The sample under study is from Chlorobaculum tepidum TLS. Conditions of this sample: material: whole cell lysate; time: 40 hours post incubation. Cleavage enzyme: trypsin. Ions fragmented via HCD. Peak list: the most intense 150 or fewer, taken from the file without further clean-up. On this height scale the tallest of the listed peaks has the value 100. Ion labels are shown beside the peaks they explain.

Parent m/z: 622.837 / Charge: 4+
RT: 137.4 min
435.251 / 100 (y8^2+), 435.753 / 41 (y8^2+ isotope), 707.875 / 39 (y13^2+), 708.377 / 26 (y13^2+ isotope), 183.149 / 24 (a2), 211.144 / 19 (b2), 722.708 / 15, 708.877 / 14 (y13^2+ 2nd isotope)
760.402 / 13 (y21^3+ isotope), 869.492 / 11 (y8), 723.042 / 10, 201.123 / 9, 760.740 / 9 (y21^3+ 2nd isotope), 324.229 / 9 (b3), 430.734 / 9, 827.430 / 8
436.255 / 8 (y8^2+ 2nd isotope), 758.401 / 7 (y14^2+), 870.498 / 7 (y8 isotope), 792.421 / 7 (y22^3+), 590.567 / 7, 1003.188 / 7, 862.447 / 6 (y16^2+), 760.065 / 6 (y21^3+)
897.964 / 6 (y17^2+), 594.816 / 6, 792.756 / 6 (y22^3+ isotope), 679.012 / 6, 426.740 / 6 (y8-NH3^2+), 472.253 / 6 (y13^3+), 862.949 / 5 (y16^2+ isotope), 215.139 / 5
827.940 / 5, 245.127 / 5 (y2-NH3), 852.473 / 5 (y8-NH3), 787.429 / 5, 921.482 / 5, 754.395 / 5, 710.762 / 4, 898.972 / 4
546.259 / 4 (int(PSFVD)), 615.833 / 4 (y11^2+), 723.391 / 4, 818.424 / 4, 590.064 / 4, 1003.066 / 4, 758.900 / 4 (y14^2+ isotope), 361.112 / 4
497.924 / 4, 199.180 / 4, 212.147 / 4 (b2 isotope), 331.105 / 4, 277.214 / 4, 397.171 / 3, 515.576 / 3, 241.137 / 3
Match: IPLLEQAAHTPSFVDPTGRPVSR - 0.90
Modified residues: none
Theoretical neutral mass: 2487.3234 Da
Explained intensity: 72%
Bond coverage: 9 of 22
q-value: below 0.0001
Precursor neutral mass: 2487.319 Da
Residues the ladder does not order: L4-Q6, A8-H9, P11-S12, F13-D15, P16-R23